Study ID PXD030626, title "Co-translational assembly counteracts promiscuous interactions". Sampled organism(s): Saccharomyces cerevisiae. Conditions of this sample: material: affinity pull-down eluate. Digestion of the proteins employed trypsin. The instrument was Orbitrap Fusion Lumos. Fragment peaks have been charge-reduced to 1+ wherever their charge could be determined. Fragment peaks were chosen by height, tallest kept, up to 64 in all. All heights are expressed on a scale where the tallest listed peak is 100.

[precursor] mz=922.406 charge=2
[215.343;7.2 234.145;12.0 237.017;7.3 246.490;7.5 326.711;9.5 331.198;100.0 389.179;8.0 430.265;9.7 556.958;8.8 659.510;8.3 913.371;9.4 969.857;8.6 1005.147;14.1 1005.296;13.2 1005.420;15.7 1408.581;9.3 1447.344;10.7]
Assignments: 234.15 (y2) | 331.20 (y3) | 430.27 (y4)
Best match: INNGNDNDNDNDVVPSK, 60%
Neutral mass: 1842.797 Da